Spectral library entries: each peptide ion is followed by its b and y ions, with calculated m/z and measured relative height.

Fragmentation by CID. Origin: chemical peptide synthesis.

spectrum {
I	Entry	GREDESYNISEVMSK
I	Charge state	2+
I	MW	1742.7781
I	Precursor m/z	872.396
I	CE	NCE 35
| Peak m/z | Abundance | Ion |
| :--- | :--- | :--- |
| 343.1725 | 4.0 | b3 |
| 365.1853 | 33.0 | y3 |
| 397.2098 | 0.4 | y7(2+) |
| 419.1723 | 2.0 | b7(2+) |
| 454.2313 | 1.2 | y8(2+) |
| 458.1994 | 49.3 | b4 |
| 464.2537 | 32.9 | y4 |
| 476.1938 | 5.3 | b8(2+) |
| 532.7358 | 8.1 | b9(2+) |
| 576.2518 | 5.1 | b10(2+) |
| 579.2790 | 1.9 | y10(2+) |
| 587.2420 | 25.7 | b5 |
| 593.2963 | 18.5 | y5 |
| 640.7731 | 10.9 | b11(2+) |
| 674.2740 | 11.2 | b6 |
| 680.3284 | 53.0 | y6 |
| 690.3073 | 11.9 | b12(2+) |
| 701.3138 | 4.3 | y12(2+) |
| 765.8351 | 5.4 | y13(2+) |
| 793.4124 | 13.7 | y7 |
| 799.3436 | 8.5 | b14(2+) |
| 837.3373 | 26.0 | b7 |
| 843.8856 | 4.3 | y14(2+) |
| 907.4553 | 16.9 | y8 |
| 951.3802 | 41.1 | b8 |
| 1064.4644 | 70.9 | b9 |
| 1070.5187 | 10.2 | y9 |
| 1151.4963 | 22.0 | b10 |
| 1157.5507 | 25.4 | y10 |
| 1280.5389 | 100.0 | b11 |
| 1286.5933 | 43.8 | y11 |
| 1379.6074 | 77.4 | b12 |
| 1401.6202 | 5.8 | y12 |
| 1510.6478 | 57.9 | b13 |
| 1530.6628 | 5.7 | y13 |
| 1597.6799 | 19.1 | b14 |
}

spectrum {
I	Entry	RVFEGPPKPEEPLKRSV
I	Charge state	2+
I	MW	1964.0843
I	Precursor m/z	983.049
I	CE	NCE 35
| Peak m/z | Abundance | Ion |
| :--- | :--- | :--- |
| 361.2194 | 3.8 | y3 |
| 403.2452 | 6.3 | b3 |
| 456.2585 | 0.3 | b8(2+) |
| 479.2718 | 0.6 | y8(2+) |
| 489.3144 | 4.0 | y4 |
| 527.7982 | 1.0 | y9(2+) |
| 532.2878 | 62.6 | b4 |
| 589.3093 | 12.6 | b5 |
| 602.3984 | 0.9 | y5 |
| 640.3721 | 0.5 | y11(2+) |
| 682.3539 | 9.4 | b12(2+) |
| 686.3621 | 1.3 | b6 |
| 688.8984 | 2.6 | y12(2+) |
| 699.4512 | 100.0 | y6 |
| 717.4092 | 3.8 | y13(2+) |
| 783.4148 | 3.7 | b7 |
| 802.9434 | 9.9 | b14(2+) |
| 828.4938 | 37.6 | y7 |
| 855.4647 | 13.2 | y15(2+) |
| 880.9940 | 42.3 | b15(2+) |
| 904.9989 | 13.9 | y16(2+) |
| 911.5098 | 32.9 | b8 |
| 924.5099 | 22.5 | b16(2+) |
| 957.5364 | 6.0 | y8 |
| 1054.5891 | 22.4 | y9 |
| 1137.6051 | 51.2 | b10 |
| 1182.6841 | 1.5 | y10 |
| 1266.6477 | 81.0 | b11 |
| 1279.7368 | 4.7 | y11 |
| 1376.7897 | 17.2 | y12 |
| 1433.8110 | 69.3 | y13 |
| 1476.7845 | 4.5 | b13 |
| 1562.8536 | 2.0 | y14 |
| 1604.8795 | 6.1 | b14 |
| 1709.9221 | 2.3 | y15 |
| 1808.9905 | 2.5 | y16 |
}

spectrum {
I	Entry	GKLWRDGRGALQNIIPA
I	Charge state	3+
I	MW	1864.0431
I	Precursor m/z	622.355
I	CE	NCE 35
| Peak m/z | Abundance | Ion |
| :--- | :--- | :--- |
| 186.1237 | 0.2 | b2 |
| 187.1077 | 5.9 | y2 |
| 243.1472 | 0.7 | b4(2+) |
| 299.2078 | 0.2 | b3 |
| 300.1918 | 0.8 | y3 |
| 321.1977 | 0.1 | b5(2+) |
| 378.7112 | 0.8 | b6(2+) |
| 407.2219 | 0.3 | b7(2+) |
| 413.2758 | 0.4 | y4 |
| 485.2725 | 2.3 | b8(2+) |
| 485.2871 | 2.3 | b4 |
| 513.7832 | 3.7 | b9(2+) |
| 527.3188 | 0.8 | y5 |
| 549.3018 | 1.2 | b10(2+) |
| 555.3250 | 7.4 | y11(2+) |
| 605.8438 | 1.7 | b11(2+) |
| 612.8384 | 14.5 | y12(2+) |
| 641.3882 | 0.6 | b5 |
| 655.3774 | 0.4 | y6 |
| 669.8731 | 1.1 | b12(2+) |
| 690.8890 | 0.9 | y13(2+) |
| 726.8946 | 4.0 | b13(2+) |
| 756.4152 | 1.8 | b6 |
| 768.4614 | 1.0 | y7 |
| 783.4366 | 10.3 | b14(2+) |
| 783.9286 | 10.8 | y14(2+) |
| 813.4366 | 0.6 | b7 |
| 839.9786 | 83.7 | b15(2+) |
| 840.4706 | 100.0 | y15(2+) |
| 888.5050 | 1.5 | b16(2+) |
| 896.5200 | 0.4 | y9 |
| 904.5181 | 0.1 | y16(2+) |
| 969.5377 | 0.2 | b8 |
| 1026.5592 | 2.2 | b9 |
| 1097.5963 | 0.1 | b10 |
| 1109.6426 | 0.2 | y11 |
| 1210.6803 | 0.1 | b11 |
}

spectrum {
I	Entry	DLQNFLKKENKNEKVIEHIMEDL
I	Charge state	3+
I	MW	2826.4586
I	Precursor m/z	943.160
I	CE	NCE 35
| Peak m/z | Abundance | Ion |
| :--- | :--- | :--- |
| 357.1768 | 2.3 | b3 |
| 376.1714 | 7.4 | y3 |
| 379.1811 | 3.1 | y6(2+) |
| 430.2372 | 1.0 | b7(2+) |
| 471.2198 | 7.9 | b4 |
| 494.2847 | 1.5 | b8(2+) |
| 500.2444 | 2.2 | y8(2+) |
| 507.2119 | 7.8 | y4 |
| 549.7786 | 1.1 | y9(2+) |
| 618.2882 | 9.9 | b5 |
| 620.2960 | 4.7 | y5 |
| 678.3474 | 1.7 | y11(2+) |
| 679.8750 | 15.4 | b11(2+) |
| 731.3723 | 11.0 | b6 |
| 735.3689 | 3.5 | y12(2+) |
| 736.8964 | 28.3 | b12(2+) |
| 757.3549 | 21.9 | y6 |
| 799.4163 | 6.5 | y13(2+) |
| 801.4177 | 23.1 | b13(2+) |
| 856.4378 | 22.8 | y14(2+) |
| 859.4672 | 3.5 | b7 |
| 865.4652 | 23.5 | b14(2+) |
| 886.3975 | 31.0 | y7 |
| 914.9995 | 24.8 | b15(2+) |
| 920.9591 | 7.0 | y15(2+) |
| 971.5414 | 27.9 | b16(2+) |
| 985.0066 | 9.9 | y16(2+) |
| 987.5622 | 5.7 | b8 |
| 999.4816 | 17.0 | y8 |
| 1036.0627 | 42.5 | b17(2+) |
| 1049.0541 | 14.5 | y17(2+) |
| 1098.5499 | 20.9 | y9 |
| 1104.5922 | 54.2 | b18(2+) |
| 1105.5961 | 36.7 | y18(2+) |
| 1116.6047 | 9.6 | b9 |
| 1161.1343 | 100.0 | b19(2+) |
| 1179.1304 | 6.8 | y19(2+) |
| 1226.6449 | 50.2 | y10 |
| 1226.6545 | 50.2 | b20(2+) |
| 1230.6477 | 3.9 | b10 |
| 1236.1517 | 12.6 | y20(2+) |
| 1291.1758 | 9.8 | b21(2+) |
| 1300.1810 | 3.4 | y21(2+) |
| 1348.6892 | 3.1 | b22(2+) |
| 1355.6875 | 4.2 | y11 |
| 1356.7231 | 3.2 | y22(2+) |
| 1358.7427 | 3.1 | b11 |
| 1469.7305 | 4.0 | y12 |
| 1472.7856 | 2.3 | b12 |
| 1597.8254 | 0.5 | y13 |
| 1601.8282 | 0.9 | b13 |
| 1828.9916 | 0.2 | b15 |
| 1969.0059 | 0.2 | y16 |
}

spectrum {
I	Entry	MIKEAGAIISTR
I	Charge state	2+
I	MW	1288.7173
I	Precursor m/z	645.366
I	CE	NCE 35
| Peak m/z | Abundance | Ion |
| :--- | :--- | :--- |
| 245.1318 | 2.6 | b2 |
| 276.1666 | 1.0 | y2 |
| 330.7056 | 0.4 | y6(2+) |
| 351.1862 | 0.3 | b7(2+) |
| 359.2163 | 0.1 | y7(2+) |
| 363.1987 | 8.6 | y3 |
| 373.2268 | 3.6 | b3 |
| 407.7282 | 0.2 | b8(2+) |
| 459.2562 | 0.5 | y9(2+) |
| 464.2702 | 0.4 | b9(2+) |
| 476.2827 | 12.4 | y4 |
| 502.2694 | 21.5 | b4 |
| 523.3036 | 100.0 | y10(2+) |
| 558.3101 | 0.5 | b11(2+) |
| 573.3065 | 12.5 | b5 |
| 579.8457 | 10.2 | y11(2+) |
| 589.3668 | 11.8 | y5 |
| 630.3279 | 3.3 | b6 |
| 660.4039 | 7.2 | y6 |
| 701.3651 | 4.5 | b7 |
| 717.4254 | 41.0 | y7 |
| 788.4625 | 53.0 | y8 |
| 814.4492 | 5.8 | b8 |
| 917.5051 | 58.3 | y9 |
| 927.5332 | 5.7 | b9 |
| 1014.5652 | 1.1 | b10 |
| 1045.6000 | 17.0 | y10 |
| 1115.6129 | 0.9 | b11 |
| 1158.6841 | 0.7 | y11 |
}

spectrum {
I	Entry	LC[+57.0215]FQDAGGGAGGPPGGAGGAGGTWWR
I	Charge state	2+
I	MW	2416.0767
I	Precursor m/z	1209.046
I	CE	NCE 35
| Peak m/z | Abundance | Ion |
| :--- | :--- | :--- |
| 361.1983 | 3.5 | y2 |
| 421.1904 | 1.6 | b3 |
| 547.2776 | 10.1 | y3 |
| 549.2490 | 2.7 | b4 |
| 615.2941 | 0.6 | y13(2+) |
| 648.3253 | 6.3 | y4 |
| 663.8206 | 1.1 | y14(2+) |
| 664.2759 | 6.1 | b5 |
| 692.3312 | 2.6 | y15(2+) |
| 705.3467 | 4.6 | y5 |
| 735.3130 | 2.7 | b6 |
| 756.3605 | 2.3 | y17(2+) |
| 762.3682 | 23.7 | y6 |
| 792.3345 | 3.8 | b7 |
| 813.3820 | 1.6 | y19(2+) |
| 833.4053 | 9.3 | y7 |
| 849.3560 | 6.5 | b8 |
| 877.4113 | 1.9 | y21(2+) |
| 890.4268 | 15.1 | y8 |
| 906.3774 | 4.6 | b9 |
| 947.4482 | 29.6 | y9 |
| 977.4146 | 16.9 | b10 |
| 998.9540 | 5.4 | y23(2+) |
| 1018.4854 | 14.1 | y10 |
| 1034.4360 | 12.1 | b11 |
| 1072.4883 | 17.7 | y24(2+) |
| 1075.5068 | 14.1 | y11 |
| 1091.4575 | 29.4 | b12 |
| 1132.5283 | 10.5 | y12 |
| 1152.5035 | 4.9 | y25(2+) |
| 1188.5103 | 5.0 | b13 |
| 1229.5811 | 18.1 | y13 |
| 1285.5630 | 2.6 | b14 |
| 1326.6338 | 100.0 | y14 |
| 1342.5845 | 6.8 | b15 |
| 1383.6553 | 33.7 | y15 |
| 1399.6060 | 6.2 | b16 |
| 1440.6768 | 69.4 | y16 |
| 1470.6431 | 13.2 | b17 |
| 1511.7139 | 16.6 | y17 |
| 1527.6646 | 9.4 | b18 |
| 1568.7354 | 18.8 | y18 |
| 1584.6859 | 4.2 | b19 |
| 1625.7567 | 17.3 | y19 |
| 1655.7230 | 13.5 | b20 |
| 1682.7782 | 35.6 | y20 |
| 1712.7445 | 4.7 | b21 |
| 1753.8153 | 18.4 | y21 |
| 1769.7660 | 5.4 | b22 |
| 1868.8423 | 9.2 | y22 |
| 1870.8137 | 5.2 | b23 |
| 1996.9009 | 0.7 | y23 |
}

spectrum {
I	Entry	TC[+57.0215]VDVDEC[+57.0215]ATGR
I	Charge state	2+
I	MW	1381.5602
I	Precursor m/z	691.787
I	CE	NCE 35
| Peak m/z | Abundance | Ion |
| :--- | :--- | :--- |
| 232.1404 | 8.2 | y2 |
| 262.0856 | 30.2 | b2 |
| 333.1881 | 12.8 | y3 |
| 347.1529 | 0.2 | y6(2+) |
| 361.1540 | 17.0 | b3 |
| 404.2252 | 11.3 | y4 |
| 476.1810 | 19.6 | b4 |
| 511.7140 | 0.2 | y9(2+) |
| 561.2482 | 1.0 | y10(2+) |
| 564.2559 | 25.1 | y5 |
| 575.2494 | 24.0 | b5 |
| 641.2635 | 9.8 | y11(2+) |
| 808.3254 | 100.0 | y7 |
| 819.3189 | 7.0 | b7 |
| 907.3938 | 29.4 | y8 |
| 979.3495 | 4.2 | b8 |
| 1022.4208 | 84.5 | y9 |
| 1050.3867 | 7.7 | b9 |
| 1121.4891 | 74.9 | y10 |
| 1151.4343 | 8.1 | b10 |
| 1208.4558 | 2.1 | b11 |
| 1281.5198 | 0.2 | y11 |
}

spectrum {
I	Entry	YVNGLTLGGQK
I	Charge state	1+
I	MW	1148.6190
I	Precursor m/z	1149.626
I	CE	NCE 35
| Peak m/z | Abundance | Ion |
| :--- | :--- | :--- |
| 332.1928 | 0.6 | y3 |
| 377.1819 | 7.0 | b3 |
| 389.2143 | 31.6 | y4 |
| 502.2984 | 34.5 | y5 |
| 603.3461 | 4.9 | y6 |
| 648.3351 | 69.0 | b6 |
| 716.4301 | 0.7 | y7 |
| 761.4192 | 2.6 | b7 |
| 773.4516 | 0.3 | y8 |
| 818.4407 | 2.1 | b8 |
| 875.4622 | 31.0 | b9 |
| 887.4945 | 3.7 | y9 |
| 986.5629 | 19.5 | y10 |
| 1003.5208 | 100.0 | b10 |
}

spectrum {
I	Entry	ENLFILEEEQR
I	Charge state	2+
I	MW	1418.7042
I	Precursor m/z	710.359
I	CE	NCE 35
| Peak m/z | Abundance | Ion |
| :--- | :--- | :--- |
| 244.0928 | 4.5 | b2 |
| 303.1775 | 6.8 | y2 |
| 357.1768 | 7.3 | b3 |
| 402.1983 | 0.9 | y6(2+) |
| 432.2201 | 13.1 | y3 |
| 504.2453 | 11.0 | b4 |
| 532.2745 | 2.1 | y8(2+) |
| 561.2627 | 30.4 | y4 |
| 617.3293 | 25.6 | b5 |
| 645.8381 | 0.9 | y10(2+) |
| 690.3053 | 58.6 | y5 |
| 730.4134 | 8.7 | b6 |
| 803.3893 | 100.0 | y6 |
| 859.4560 | 7.8 | b7 |
| 916.4734 | 44.1 | y7 |
| 988.4986 | 5.2 | b8 |
| 1063.5419 | 22.5 | y8 |
| 1117.5411 | 4.1 | b9 |
| 1176.6259 | 7.6 | y9 |
| 1245.5997 | 5.4 | b10 |
| 1290.6688 | 0.1 | y10 |
}

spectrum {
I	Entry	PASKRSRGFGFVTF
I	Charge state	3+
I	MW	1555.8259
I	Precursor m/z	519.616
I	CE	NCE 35
| Peak m/z | Abundance | Ion |
| :--- | :--- | :--- |
| 166.0863 | 17.9 | y1 |
| 169.0972 | 0.5 | b2 |
| 256.1292 | 0.1 | b3 |
| 267.1339 | 23.1 | y2 |
| 270.6663 | 0.1 | b5(2+) |
| 314.1823 | 0.1 | b6(2+) |
| 366.2024 | 0.6 | y3 |
| 392.2328 | 0.7 | b7(2+) |
| 420.7436 | 0.4 | b8(2+) |
| 494.2778 | 1.5 | b9(2+) |
| 522.7885 | 0.2 | b10(2+) |
| 540.3253 | 1.0 | b5 |
| 570.2922 | 0.2 | y5 |
| 587.3118 | 0.7 | y10(2+) |
| 596.3227 | 11.4 | b11(2+) |
| 627.3573 | 0.1 | b6 |
| 645.8569 | 95.9 | b12(2+) |
| 651.3593 | 0.6 | y11(2+) |
| 694.8753 | 10.0 | y12(2+) |
| 696.3807 | 100.0 | b13(2+) |
| 717.3607 | 0.2 | y6 |
| 730.3939 | 5.6 | y13(2+) |
| 774.3821 | 0.2 | y7 |
| 783.4584 | 0.4 | b7 |
| 840.4799 | 0.1 | b8 |
| 930.4832 | 0.1 | y8 |
| 1017.5153 | 0.1 | y9 |
| 1044.5697 | 0.1 | b10 |
}

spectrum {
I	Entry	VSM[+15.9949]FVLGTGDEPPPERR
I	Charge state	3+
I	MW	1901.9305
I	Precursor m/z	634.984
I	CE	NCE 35
| Peak m/z | Abundance | Ion |
| :--- | :--- | :--- |
| 187.1077 | 2.7 | b2 |
| 279.1613 | 0.8 | y4(2+) |
| 327.6877 | 2.1 | y5(2+) |
| 331.2201 | 1.9 | y2 |
| 334.1431 | 5.1 | b3 |
| 376.2141 | 16.4 | y6(2+) |
| 440.7354 | 12.3 | y7(2+) |
| 460.2627 | 1.3 | y3 |
| 481.2115 | 9.1 | b4 |
| 498.2489 | 3.8 | y8(2+) |
| 526.7596 | 12.2 | y9(2+) |
| 557.3154 | 2.3 | y4 |
| 577.2834 | 13.8 | y10(2+) |
| 580.2800 | 15.4 | b5 |
| 605.7942 | 65.1 | y11(2+) |
| 654.3682 | 1.1 | y5 |
| 662.3362 | 59.3 | y12(2+) |
| 693.3640 | 16.3 | b6 |
| 711.8704 | 50.4 | y13(2+) |
| 750.3855 | 3.0 | b7 |
| 751.4210 | 4.0 | y6 |
| 785.4046 | 100.0 | y14(2+) |
| 851.4332 | 4.6 | b8 |
| 858.9223 | 62.0 | y15(2+) |
| 864.9167 | 1.9 | b16(2+) |
| 880.4636 | 1.6 | y7 |
| 902.4384 | 33.9 | y16(2+) |
| 908.4546 | 3.3 | b9 |
| 995.4905 | 0.4 | y8 |
| 1023.4816 | 1.4 | b10 |
| 1052.5120 | 0.2 | y9 |
| 1152.5242 | 1.5 | b11 |
| 1153.5596 | 1.7 | y10 |
| 1210.5811 | 0.1 | y11 |
| 1572.7251 | 0.2 | b15 |
}

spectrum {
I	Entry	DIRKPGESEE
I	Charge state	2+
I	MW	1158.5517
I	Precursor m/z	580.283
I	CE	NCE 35
| Peak m/z | Abundance | Ion |
| :--- | :--- | :--- |
| 229.1183 | 1.7 | b2 |
| 277.1030 | 1.4 | y2 |
| 334.1979 | 0.7 | b6(2+) |
| 364.1351 | 1.2 | y3 |
| 385.2194 | 3.1 | b3 |
| 398.7192 | 4.9 | b7(2+) |
| 442.2352 | 6.8 | b8(2+) |
| 466.2276 | 5.5 | y8(2+) |
| 493.1776 | 4.2 | y4 |
| 506.7565 | 35.4 | b9(2+) |
| 513.3143 | 11.1 | b4 |
| 522.7697 | 100.0 | y9(2+) |
| 550.1991 | 7.3 | y5 |
| 610.3671 | 1.1 | b5 |
| 647.2519 | 7.4 | y6 |
| 667.3886 | 1.1 | b6 |
| 775.3469 | 2.3 | y7 |
| 796.4312 | 6.8 | b7 |
| 883.4632 | 4.1 | b8 |
| 931.4479 | 1.6 | y8 |
| 1012.5058 | 3.2 | b9 |
}